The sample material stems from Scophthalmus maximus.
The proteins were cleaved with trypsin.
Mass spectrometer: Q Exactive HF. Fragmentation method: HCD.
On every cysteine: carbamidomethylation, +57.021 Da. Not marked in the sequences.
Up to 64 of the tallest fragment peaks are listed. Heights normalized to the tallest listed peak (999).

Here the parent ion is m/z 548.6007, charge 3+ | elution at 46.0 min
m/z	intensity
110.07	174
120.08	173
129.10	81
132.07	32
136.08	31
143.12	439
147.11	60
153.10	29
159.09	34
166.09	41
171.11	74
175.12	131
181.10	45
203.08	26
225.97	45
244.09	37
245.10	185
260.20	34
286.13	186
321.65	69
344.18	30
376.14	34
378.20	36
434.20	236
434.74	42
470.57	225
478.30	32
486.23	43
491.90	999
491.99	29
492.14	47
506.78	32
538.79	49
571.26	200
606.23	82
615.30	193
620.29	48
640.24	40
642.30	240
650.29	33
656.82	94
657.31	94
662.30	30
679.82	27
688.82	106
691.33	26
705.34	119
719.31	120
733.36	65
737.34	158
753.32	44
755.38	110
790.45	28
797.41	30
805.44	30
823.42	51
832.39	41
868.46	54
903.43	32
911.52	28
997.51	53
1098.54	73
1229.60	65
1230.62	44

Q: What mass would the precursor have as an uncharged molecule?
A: A neutral mass of 1642.780 Da follows from (m/z − 1.00728) × 3.

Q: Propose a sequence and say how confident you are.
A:
1. GLPM[+15.9949]MTELLAHGSDR (confidence 99%)

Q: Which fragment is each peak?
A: 110.07 (Imm-H), 143.12 (a2), 153.10 (b2-H2O), 171.11 (b2), 175.12 (y1), 245.10 (int PM[+15.9949]), 286.13 (y5 2+), 321.65 (y6 2+), 344.18 (int TEL), 376.14 (int PM[+15.9949]M), 378.20 (y7 2+), 434.20 (y4), 434.74 (y8 2+), 491.90 (y13 3+), 571.26 (y5), 606.23 (int PM[+15.9949]MTE), 615.30 (y11 2+), 642.30 (y6), 656.82 (y12-CH4SO 2+), 679.82 (y12-H2O 2+), 688.82 (y12 2+), 705.34 (y13-CH4SO 2+), 719.31 (int PM[+15.9949]MTEL), 737.34 (y13 2+), 755.38 (y7), 868.46 (y8), 997.51 (y9), 1098.54 (y10), 1229.60 (y11)